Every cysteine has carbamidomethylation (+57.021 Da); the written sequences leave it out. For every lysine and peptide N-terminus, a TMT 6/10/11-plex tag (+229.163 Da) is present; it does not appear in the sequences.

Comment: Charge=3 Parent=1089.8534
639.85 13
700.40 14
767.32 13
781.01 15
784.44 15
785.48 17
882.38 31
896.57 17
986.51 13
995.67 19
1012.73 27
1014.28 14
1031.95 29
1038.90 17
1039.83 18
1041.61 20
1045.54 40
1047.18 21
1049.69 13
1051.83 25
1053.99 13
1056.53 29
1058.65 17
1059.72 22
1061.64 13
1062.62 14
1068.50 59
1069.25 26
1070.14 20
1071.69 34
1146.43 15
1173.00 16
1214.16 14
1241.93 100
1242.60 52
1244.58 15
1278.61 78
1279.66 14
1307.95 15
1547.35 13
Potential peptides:
1) EAQAAM[+15.9949]EGLNGQDLMGQPISVDWCFVR - 0.45
2) EAQAAMEGLNGQDLM[+15.9949]GQPISVDWCFVR - 0.15
3) something else - 0.40
Observed mass: 3266.538 Da
Explained peaks under the best match: 639.85 y10(2+), 700.40 b5, 767.32 y5, 781.01 b13(2+), 882.38 y6, 986.51 b17-H2O(2+), 995.67 b17(2+) or y17-H2O(2+), 1061.64 y18(2+), 1068.50 y8, 1146.43 b9 or y20(2+), 1241.93 b22-H2O(2+), 1278.61 y10, 1279.66 y10 13C, 1547.35 b26(2+)

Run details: The sample originates from Homo sapiens. Sample conditions: fraction: 5. Proteolysis: trypsin. For these measurements the instrument was Orbitrap Fusion Lumos and fragmentation was done by CID. Fragment m/z values are accurate only to about 0.5.